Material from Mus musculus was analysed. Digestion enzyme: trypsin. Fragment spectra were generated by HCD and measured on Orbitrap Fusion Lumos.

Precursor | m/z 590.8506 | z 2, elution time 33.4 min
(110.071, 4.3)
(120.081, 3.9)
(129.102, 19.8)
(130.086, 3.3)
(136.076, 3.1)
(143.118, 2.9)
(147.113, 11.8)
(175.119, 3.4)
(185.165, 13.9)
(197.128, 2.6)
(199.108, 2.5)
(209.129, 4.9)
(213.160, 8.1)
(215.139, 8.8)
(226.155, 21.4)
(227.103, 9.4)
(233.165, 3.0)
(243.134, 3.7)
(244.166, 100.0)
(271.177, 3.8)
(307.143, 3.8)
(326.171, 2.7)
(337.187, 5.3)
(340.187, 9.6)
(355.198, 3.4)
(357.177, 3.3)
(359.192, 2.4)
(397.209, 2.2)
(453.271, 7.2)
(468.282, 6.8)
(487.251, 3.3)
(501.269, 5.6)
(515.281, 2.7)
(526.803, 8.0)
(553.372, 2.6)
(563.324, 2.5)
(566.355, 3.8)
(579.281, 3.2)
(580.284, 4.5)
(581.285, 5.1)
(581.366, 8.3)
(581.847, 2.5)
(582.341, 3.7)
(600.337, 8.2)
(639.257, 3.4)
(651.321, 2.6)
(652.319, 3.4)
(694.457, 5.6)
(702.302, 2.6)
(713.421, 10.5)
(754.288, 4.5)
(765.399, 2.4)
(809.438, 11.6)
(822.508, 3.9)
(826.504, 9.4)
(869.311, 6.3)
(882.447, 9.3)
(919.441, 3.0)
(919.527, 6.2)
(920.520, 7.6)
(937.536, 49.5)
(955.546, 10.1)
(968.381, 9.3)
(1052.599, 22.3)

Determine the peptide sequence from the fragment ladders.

The 2+ precursor ion, m/z 590.8506, has neutral mass 1179.687 Da.

The y series goes from the C-terminus, and its starting value is water plus a proton (19.018):
y1 147.113: +128.095 = K
y2 244.166: +97.053 = P
y3 359.192: +115.026 = D
y4 487.251: +128.059 = Q
y5 600.337: +113.086 = L/I
y6 713.421: +113.084 = L/I
y7 826.504: +113.083 = L/I
y8 955.546: +129.042 = E
y9 1052.599: +97.053 = P
End of the y ladder to MH+: 128.09 = K

b ions in order from the N-terminus, measured from a proton (1.007):
b2 226.155: +225.148 = a gap that may be K + P (this step gives no order)
b3 355.198: +129.043 = E
b4 468.282: +113.084 = L/I
b5 581.366: +113.084 = L/I
b7 822.508: +241.142 = a gap that may be L/I + Q (this step gives no order)
b8 937.536: +115.028 = D
Spacing between the final b ion and MH+ minus water: 225.15 = a gap that may be K + P (this step gives no order)

KPEIILQDPK is the matched peptide, and its calculated mass is 1179.686 Da. The steps do not tell L from I, so the letters chosen there are not shown by the ladders.

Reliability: very high, 99%
Peak assignments:
244.166: y2
937.536: b8
1052.599: y9
226.155: b2
129.102: y1-18
147.113: y1
713.421: y6
955.546: y8
340.187: internal PEI
227.103: internal PE
826.504: y7
215.139: internal EI-28
581.366: b5
600.337: y5
526.803: y9^2+
453.271: internal PEII
468.282: b4
919.527: b8-18
337.187: b3-18
209.129: b2-17
822.508: b7
566.355: internal PEIIL
582.341: p-17^2+
243.134: internal EI
355.198: b3
357.177: internal LQD
487.251: y4
130.086: y1-17
553.372: a5
199.108: internal PE-28
581.847: p-18^2+
359.192: y3